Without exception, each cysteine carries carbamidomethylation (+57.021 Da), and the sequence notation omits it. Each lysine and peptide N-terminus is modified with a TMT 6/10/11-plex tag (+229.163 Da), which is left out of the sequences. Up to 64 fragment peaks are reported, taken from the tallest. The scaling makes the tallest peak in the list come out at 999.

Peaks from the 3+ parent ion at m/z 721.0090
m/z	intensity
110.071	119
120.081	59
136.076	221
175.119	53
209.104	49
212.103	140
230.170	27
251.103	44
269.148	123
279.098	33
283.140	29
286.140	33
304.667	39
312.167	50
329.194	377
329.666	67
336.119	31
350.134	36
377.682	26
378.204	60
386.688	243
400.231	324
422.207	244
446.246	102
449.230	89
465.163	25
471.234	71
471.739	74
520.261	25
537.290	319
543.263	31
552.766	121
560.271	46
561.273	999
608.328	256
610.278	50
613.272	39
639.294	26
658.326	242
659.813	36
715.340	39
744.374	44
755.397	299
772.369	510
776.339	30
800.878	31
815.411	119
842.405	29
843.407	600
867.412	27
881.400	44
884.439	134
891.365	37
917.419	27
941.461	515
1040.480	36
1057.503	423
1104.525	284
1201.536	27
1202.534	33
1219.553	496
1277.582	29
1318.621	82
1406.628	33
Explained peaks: {"b3": 561.27, "b6": 843.41, "y9": 941.46, "b5": 772.37, "y11": 1219.55, "b8": 1057.50, "y3": 329.19, "y4": 400.23, "y5": 537.29, "y7": 755.40, "y10": 1104.53, "y6": 608.33, "b4": 658.33, "Y immonium": 136.08, "int(PN)": 212.10, "y8": 884.44, "y5^2": 269.15, "y10^2": 552.77, "a6": 815.41, "H immonium": 110.07, "b2": 446.25, "y12": 1318.62, "y9^2 13C": 471.74, "y9^2": 471.23, "y7^2": 378.20, "F immonium": 120.08, "y1": 175.12, "y11^2": 610.28, "y3-NH3": 312.17, "int(AH)": 209.10, "int(DY-CO)": 251.10, "b14^2": 881.40, "a5": 744.37, "p-NH3^3": 715.34, "y6^2": 304.67, "y12^2": 659.81, "b8-NH3": 1040.48, "int(YGE)": 350.13, "b11": 1406.63, "int(DY)": 279.10, "int(AVD)": 286.14, "y11-H2O 13C": 1202.53, "int(DYG)": 336.12, "b3-H2O": 543.26, "y15^2": 800.88, "int(PNA)": 283.14, "b10": 1277.58, "y8-NH3": 867.41, "y11-H2O": 1201.54, "tag ion": 230.17, "int(DYGE)": 465.16, "y5-NH3": 520.26}
Call: TDDPNAVDYGEFAHAPGR (confidence 0.99)
Precursor error: -1.1 ppm | Bond coverage: 15 of 17

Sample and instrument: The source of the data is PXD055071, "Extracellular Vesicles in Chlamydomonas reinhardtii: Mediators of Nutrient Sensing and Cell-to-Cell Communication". Organism of origin: Chlamydomonas reinhardtii. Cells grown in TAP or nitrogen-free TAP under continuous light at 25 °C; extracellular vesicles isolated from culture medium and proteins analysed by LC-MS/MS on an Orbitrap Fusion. The sample: material: extracellular vesicles from culture medium. Digestion protease: trypsin. Setup: Orbitrap Fusion, HCD.